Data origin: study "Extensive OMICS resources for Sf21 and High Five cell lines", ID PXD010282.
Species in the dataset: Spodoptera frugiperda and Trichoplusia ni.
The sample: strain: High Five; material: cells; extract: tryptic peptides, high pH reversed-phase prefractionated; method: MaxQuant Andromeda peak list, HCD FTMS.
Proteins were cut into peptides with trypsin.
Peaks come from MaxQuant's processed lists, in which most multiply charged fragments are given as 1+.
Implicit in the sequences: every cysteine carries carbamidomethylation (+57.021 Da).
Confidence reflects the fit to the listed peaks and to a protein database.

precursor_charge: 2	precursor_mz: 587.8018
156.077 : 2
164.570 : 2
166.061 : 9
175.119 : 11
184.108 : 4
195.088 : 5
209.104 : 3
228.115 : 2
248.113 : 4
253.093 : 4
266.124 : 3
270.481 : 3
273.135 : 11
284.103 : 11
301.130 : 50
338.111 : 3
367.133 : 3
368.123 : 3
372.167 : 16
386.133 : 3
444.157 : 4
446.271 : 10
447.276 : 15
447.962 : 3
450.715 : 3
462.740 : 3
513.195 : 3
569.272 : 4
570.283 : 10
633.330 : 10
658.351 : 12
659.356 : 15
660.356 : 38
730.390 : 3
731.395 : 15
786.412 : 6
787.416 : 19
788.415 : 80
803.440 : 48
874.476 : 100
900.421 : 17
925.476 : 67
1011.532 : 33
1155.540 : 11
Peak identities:
  175.119 y1
  209.104 int. HA
  266.124 int. HAG
  273.135 a2
  301.130 b2
  372.167 b3
  633.330 y6
  786.412 y8-NH3
  803.440 y8
  874.476 y9
  1011.532 y10
Shortlist:
- YHAGIVSNSAR (99%)
Mods: none
Molecular formula: C50H79N17O16
Precursor error: -0.0 ppm
Share of listed intensity explained: 43%
Cleavages seen: 5 of 10
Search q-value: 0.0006
Measured neutral mass: 1173.589 Da
Residues whose order the peaks leave open: G4-I5, V6-A10